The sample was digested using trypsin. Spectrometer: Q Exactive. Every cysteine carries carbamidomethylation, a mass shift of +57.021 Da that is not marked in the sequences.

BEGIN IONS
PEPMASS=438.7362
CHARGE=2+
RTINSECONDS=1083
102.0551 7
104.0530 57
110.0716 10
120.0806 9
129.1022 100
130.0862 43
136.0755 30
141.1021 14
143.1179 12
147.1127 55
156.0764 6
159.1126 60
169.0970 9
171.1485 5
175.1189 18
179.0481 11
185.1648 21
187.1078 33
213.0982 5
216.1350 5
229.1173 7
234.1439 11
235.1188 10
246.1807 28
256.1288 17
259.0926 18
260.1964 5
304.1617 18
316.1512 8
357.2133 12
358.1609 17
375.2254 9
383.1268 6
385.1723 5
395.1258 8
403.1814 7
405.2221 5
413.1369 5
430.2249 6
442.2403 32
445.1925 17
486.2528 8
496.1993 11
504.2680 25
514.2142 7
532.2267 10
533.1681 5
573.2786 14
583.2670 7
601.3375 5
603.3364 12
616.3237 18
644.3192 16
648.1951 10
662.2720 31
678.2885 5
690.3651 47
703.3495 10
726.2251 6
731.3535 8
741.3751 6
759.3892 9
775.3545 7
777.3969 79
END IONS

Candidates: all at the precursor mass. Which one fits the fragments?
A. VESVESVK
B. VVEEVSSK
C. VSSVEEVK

C - VSSVEEVK. Matches (b and y ions) = 5 for A, 3 for B and 8 for C.

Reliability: high
Fragment annotation:
102.0551  immonium E
129.1022  y1-H2O
130.0862  y1-NH3
147.1127  y1
159.1126  a2
169.0970  b2-H2O
187.1078  b2
229.1173  int VE
246.1807  y2
256.1288  b3-H2O
259.0926  int EE
316.1512  int SVE
357.2133  y3-H2O
358.1609  int VEE
375.2254  y3
403.1814  int SSVE
430.2249  prec-NH3²⁺
445.1925  int SVEE
486.2528  y4-H2O
504.2680  y4
603.3364  y5
690.3651  y6
759.3892  y7-H2O
777.3969  y7